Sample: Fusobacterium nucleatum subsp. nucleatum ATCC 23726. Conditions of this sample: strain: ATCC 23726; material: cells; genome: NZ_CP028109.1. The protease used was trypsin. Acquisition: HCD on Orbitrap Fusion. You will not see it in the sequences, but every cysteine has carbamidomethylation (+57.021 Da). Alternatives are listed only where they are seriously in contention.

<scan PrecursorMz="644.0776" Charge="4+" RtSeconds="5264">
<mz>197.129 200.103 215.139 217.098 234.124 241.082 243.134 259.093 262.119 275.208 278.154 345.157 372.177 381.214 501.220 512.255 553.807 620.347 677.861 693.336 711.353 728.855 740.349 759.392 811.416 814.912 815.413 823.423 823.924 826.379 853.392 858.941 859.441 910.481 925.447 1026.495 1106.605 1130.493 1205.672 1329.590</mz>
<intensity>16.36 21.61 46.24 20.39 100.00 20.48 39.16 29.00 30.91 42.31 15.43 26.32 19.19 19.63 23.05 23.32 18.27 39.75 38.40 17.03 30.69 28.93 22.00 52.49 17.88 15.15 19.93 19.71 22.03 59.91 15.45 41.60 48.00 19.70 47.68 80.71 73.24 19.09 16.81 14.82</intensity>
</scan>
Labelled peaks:
* 275.208 = y2 +KK
* 620.347 = y10^2+
* 677.861 = y11^2+ +N(+0.98)
* 759.392 = y12^2+ +Y
* 823.423 = y13^2+ +Q
* 858.941 = y14^2+ +A
* 243.134 = b2 +IE
* 372.177 = b3 +E
* 501.220 = b4 +E
* 814.912 = y13-NH3^2+
* 740.349 = b7-H2O
* 215.139 = a2
* 815.413 = y13-NH3^2+ isotope
* 823.924 = y13^2+ isotope
* 859.441 = y14^2+ isotope
First choice: IEEELGSVAQYN(+0.98)GRDVFYNIKK
Confidence in the match: 90%
Other candidates: n/a
Modified residues: deamidation on N12
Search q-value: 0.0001
Protein match: Enolase (eno, Q8RI55)
Precursor neutral mass: 2572.281 Da
Residues the ladder does not order: I1-E2, L5-V8, G13-I20